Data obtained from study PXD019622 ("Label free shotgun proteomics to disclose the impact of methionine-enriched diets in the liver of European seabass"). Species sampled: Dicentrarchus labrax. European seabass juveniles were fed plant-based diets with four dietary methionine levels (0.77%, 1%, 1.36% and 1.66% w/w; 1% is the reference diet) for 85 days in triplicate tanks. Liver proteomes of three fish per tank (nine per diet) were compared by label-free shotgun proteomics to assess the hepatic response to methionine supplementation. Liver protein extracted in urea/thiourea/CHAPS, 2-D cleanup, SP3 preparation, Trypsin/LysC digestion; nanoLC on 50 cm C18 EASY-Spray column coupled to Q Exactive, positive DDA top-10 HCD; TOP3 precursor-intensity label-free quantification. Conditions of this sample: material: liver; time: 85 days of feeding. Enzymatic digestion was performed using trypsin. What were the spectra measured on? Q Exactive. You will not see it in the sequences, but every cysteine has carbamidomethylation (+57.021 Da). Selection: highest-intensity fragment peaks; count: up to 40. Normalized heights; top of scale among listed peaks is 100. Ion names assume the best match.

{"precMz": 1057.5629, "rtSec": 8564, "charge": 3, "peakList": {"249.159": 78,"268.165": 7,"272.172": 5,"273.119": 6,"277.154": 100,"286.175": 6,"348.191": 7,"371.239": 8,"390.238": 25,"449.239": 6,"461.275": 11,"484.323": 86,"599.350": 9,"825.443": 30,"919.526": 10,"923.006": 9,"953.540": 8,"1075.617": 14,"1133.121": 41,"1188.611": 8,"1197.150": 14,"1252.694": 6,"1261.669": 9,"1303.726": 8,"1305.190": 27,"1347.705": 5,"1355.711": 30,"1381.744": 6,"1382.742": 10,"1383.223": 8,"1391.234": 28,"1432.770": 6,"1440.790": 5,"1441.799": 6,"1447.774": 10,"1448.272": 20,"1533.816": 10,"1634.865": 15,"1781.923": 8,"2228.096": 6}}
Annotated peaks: 371.239 [y3]; 484.323 [y4]; 599.350 [y5]; 825.443 [y7]; 953.540 [y8]; 1252.694 [y10]; 1381.744 [y11]; 1133.121 [y19++]; 1197.150 [y20++]; 1261.669 [y21++]; 1305.190 [y22++]; 1355.711 [y23++]; 1391.234 [y24++]; 1447.774 [y25++]; 277.154 [b2]; 390.238 [b3]; 461.275 [b4]; 1634.865 [y13-H2O]; 249.159 [a2]; 268.165 [internal IAT-H2O]; 286.175 [internal IAT]; 1382.742 [y11 isotope]; 1448.272 [y25++ isotope]
Leading candidate: YLIATSEQPIAAFLRDEWLKPEDLPVR
Probability correct: 0.99
Elemental formula: C147H228N36O42; Calculated mass: 3169.6812 Da; Matched intensity: 82%; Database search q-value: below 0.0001; Precursor neutral mass: 3169.667 Da